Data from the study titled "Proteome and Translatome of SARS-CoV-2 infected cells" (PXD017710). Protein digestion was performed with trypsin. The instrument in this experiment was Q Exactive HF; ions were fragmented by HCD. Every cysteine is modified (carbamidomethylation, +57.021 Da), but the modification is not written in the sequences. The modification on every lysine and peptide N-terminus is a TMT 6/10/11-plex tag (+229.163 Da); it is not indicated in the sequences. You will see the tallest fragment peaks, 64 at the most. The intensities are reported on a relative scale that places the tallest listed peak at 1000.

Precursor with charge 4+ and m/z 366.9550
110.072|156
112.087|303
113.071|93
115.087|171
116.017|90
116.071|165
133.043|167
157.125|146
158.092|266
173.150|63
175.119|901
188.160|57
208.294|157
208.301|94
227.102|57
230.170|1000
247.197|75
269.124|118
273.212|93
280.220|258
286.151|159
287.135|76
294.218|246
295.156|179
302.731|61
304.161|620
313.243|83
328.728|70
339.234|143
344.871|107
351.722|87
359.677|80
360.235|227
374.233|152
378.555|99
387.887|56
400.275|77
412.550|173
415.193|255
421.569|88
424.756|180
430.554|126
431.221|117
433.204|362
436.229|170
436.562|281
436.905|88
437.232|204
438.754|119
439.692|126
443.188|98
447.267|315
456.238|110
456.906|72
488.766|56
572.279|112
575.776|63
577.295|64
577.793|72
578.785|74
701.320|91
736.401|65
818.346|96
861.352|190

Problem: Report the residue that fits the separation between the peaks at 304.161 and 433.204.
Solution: Observed difference: 129.043. Matching residue: glutamate (E). Residue mass: 129.043.

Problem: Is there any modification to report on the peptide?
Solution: No.

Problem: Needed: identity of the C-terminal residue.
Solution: Arginine [R].

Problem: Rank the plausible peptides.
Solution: KCEREER
Match probability: 99%

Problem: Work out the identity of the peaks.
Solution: 230.170 = tag ion, 175.119 = y1, 304.161 = y2, 433.204 = y3, 112.087 = immonium R-17, 158.092 = y1-17, 415.193 = y3-18, 294.218 = b1(2+), 861.352 = y6-17, 295.156 = y4(2+), 133.043 = immonium C(cam), 286.151 = y2-18, 374.233 = b2(2+), 439.692 = y6(2+), 438.754 = b3(2+), 572.279 = y4-17, 344.871 = b4(3+), 701.320 = y5-17, 359.677 = y5(2+), 287.135 = y2-17, 387.887 = b5(3+)